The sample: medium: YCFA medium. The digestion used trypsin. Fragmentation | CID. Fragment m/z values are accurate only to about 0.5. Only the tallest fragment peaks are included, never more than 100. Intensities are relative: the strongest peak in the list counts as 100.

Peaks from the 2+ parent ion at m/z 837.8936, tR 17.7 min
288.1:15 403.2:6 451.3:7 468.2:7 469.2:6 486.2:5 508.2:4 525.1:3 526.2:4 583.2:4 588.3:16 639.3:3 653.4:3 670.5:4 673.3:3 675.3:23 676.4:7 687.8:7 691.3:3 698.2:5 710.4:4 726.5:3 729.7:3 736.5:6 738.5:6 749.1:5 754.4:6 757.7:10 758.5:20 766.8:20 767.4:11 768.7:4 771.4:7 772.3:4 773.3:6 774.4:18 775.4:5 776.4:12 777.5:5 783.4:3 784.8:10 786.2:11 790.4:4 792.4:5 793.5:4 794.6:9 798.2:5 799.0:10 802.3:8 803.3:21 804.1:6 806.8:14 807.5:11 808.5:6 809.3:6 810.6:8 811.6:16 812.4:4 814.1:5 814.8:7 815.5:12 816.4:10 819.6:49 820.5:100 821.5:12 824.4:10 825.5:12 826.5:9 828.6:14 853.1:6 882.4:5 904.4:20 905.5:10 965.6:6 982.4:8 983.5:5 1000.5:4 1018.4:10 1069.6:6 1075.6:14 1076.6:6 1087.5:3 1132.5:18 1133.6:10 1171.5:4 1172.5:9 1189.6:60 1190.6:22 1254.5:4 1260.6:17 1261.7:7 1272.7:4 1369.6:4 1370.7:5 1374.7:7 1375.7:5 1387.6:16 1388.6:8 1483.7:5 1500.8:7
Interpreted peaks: [(1189.6, "y13"), (675.3, "y6"), (1190.6, "y13 isotope"), (766.8, "y17++"), (904.4, "y9"), (1132.5, "y12"), (1260.6, "y14"), (588.3, "y5"), (1387.6, "b17"), (288.1, "y2"), (1075.6, "y11"), (815.5, "y8-H2O"), (776.4, "y7"), (905.5, "y9 isotope"), (824.4, "b11-H2O"), (1018.4, "y10"), (1133.6, "y12 isotope"), (1172.5, "y13-NH3"), (982.4, "b13-H2O"), (1388.6, "b17 isotope"), (771.4, "b10"), (687.8, "y15++"), (1374.7, "y15"), (1500.8, "b18"), (1261.7, "y14 isotope"), (676.4, "y6 isotope"), (468.2, "b6-H2O"), (1076.6, "y11 isotope"), (403.2, "y3"), (754.4, "b10-NH3"), (1069.6, "b14-H2O"), (1483.7, "b18-NH3"), (486.2, "b6"), (777.5, "y7 isotope"), (882.4, "b12-NH3"), (1375.7, "y15 isotope"), (1369.6, "b17-H2O"), (1171.5, "y13-H2O"), (583.2, "b8-NH3"), (1272.7, "b16"), (1254.5, "b16-H2O"), (772.3, "b10 isotope"), (526.2, "b7-NH3"), (1087.5, "b14"), (525.1, "b7-H2O"), (639.3, "b9-H2O")]
Candidate: AAGTNAGGGNAGTSGQDIR
Confidence: very strong
Modifications: none
Chemical formula: C64H107N25O28
Matched intensity: 46%
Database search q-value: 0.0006
Source protein: Carbohydrate ABC transporter substrate-binding protein, CUT1 family (TC 3.A.1.1.-) (SAMN02745229_01785, A0A1M5YXJ4)
Residues: 27-45
Measured neutral mass: 1673.773 Da